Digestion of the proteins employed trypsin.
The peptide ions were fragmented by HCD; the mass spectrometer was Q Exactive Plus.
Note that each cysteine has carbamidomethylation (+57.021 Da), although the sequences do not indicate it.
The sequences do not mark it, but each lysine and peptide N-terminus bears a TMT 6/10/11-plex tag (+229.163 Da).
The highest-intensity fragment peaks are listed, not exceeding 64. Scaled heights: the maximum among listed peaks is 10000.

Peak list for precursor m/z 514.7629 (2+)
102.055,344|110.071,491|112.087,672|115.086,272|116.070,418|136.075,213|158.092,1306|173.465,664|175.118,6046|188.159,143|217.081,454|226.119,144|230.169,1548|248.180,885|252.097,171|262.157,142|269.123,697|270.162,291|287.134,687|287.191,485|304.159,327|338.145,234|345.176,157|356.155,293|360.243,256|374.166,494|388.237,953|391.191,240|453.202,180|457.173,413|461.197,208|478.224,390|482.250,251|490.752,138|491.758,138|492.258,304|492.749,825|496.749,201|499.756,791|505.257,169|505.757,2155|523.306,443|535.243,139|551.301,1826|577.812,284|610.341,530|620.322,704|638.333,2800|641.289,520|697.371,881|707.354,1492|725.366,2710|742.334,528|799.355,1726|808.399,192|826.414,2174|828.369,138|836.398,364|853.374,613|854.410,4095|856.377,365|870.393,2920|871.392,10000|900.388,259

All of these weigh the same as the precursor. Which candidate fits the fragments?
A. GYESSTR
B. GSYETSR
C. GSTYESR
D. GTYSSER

Candidate D. The number of matched b and y ions is 4 for A, 4 for B, 6 for C and 12 for D.

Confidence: 99%
Matched peaks: 175.118 -> y1 | 304.159 -> y2 | 391.191 -> y3 | 478.224 -> y4 | 641.289 -> y5 | 742.334 -> y6 | 287.191 -> b1 | 388.237 -> b2 | 551.301 -> b3 | 638.333 -> b4 | 725.366 -> b5 | 854.410 -> b6 | 158.092 -> y1-17 | 287.134 -> y2-17 | 374.166 -> y3-17 | 461.197 -> y4-17 | 620.322 -> b4-18 | 707.354 -> b5-18 | 836.398 -> b6-18 | 360.243 -> a2 | 523.306 -> a3 | 610.341 -> a4 | 697.371 -> a5 | 826.414 -> a6 | 505.757 -> parent-18^2 | 217.081 -> internal SE | 102.055 -> imm. E | 112.087 -> imm. R-17 | 136.075 -> imm. Y | 230.169 -> whole tag